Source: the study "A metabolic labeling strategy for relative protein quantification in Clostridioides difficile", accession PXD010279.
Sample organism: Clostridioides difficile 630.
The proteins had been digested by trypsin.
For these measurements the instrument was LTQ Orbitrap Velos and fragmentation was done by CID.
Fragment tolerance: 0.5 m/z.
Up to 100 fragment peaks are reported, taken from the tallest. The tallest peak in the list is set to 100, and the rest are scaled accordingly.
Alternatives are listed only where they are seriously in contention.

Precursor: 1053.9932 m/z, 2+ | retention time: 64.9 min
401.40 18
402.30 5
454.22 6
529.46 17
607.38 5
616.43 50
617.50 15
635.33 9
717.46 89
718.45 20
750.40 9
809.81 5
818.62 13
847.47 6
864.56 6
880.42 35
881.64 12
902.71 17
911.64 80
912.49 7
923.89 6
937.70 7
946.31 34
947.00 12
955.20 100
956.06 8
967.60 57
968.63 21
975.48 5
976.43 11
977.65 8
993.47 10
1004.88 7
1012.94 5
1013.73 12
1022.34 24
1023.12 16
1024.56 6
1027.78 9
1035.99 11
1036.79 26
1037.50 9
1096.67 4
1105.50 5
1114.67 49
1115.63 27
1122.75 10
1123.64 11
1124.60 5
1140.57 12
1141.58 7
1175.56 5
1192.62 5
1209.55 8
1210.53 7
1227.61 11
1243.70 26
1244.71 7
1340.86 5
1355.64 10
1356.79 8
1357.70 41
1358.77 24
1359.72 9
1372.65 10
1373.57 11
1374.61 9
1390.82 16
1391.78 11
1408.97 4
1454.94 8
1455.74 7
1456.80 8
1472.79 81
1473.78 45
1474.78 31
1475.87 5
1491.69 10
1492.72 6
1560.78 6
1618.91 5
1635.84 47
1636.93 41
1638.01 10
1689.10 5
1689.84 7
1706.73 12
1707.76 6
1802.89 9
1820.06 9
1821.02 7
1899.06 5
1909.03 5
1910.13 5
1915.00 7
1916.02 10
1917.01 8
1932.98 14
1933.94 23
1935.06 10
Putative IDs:
  VVSWYDNEM[Oxidation]SYTSQLIR | 0.99
Chemical formula: C93H139N23O31S
Precursor error: -0.5 ppm
Explained intensity: 71%
Cleavages seen: 14 of 16
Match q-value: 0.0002
Protein match: Glyceraldehyde-3-phosphate dehydrogenase (gapA, Q181T9)
Location: 309-325
Species: Clostridioides difficile
Observed mass: 2105.972 Da
Residues the ladder does not order: none
Fragment annotation:
y3 401.40
y3 M+1 402.30
b4-18 454.22
y4 529.46
a5 607.38
y5 616.43
y5 M+1 617.50
b5 635.33
y6 717.46
y6 M+1 718.45
b6 750.40
y13(2+) 818.62
b7-17 847.47
b7 864.56
y7 880.42
y14(2+) 911.64
y15(2+) 955.20
y8 967.60
y8 M+1 968.63
b8-18 975.48
b8-17 976.43
b8 993.47
y9-18 1096.67
y9 1114.67
y9 M+1 1115.63
b9 1140.57
b9 M+1 1141.58
b10-18 1209.55
b10 1227.61
y10 1243.70
y10 M+1 1244.71
y11 1357.70
y11 M+1 1358.77
b11-18 1372.65
b11-17 1373.57
b11-17 M+1 1374.61
y12 1472.79
y12 M+1 1473.78
b12 1491.69
b12 M+1 1492.72
b13-18 1560.78
y13-17 1618.91
y13 1635.84
y13 M+1 1636.93
b14-17 1689.84
b14 1706.73
b14 M+1 1707.76
b15-17 1802.89
y15 1909.03
y15 M+1 1910.13
b16-18 1915.00
b16-17 1916.02
b16-17 M+1 1917.01
b16 1932.98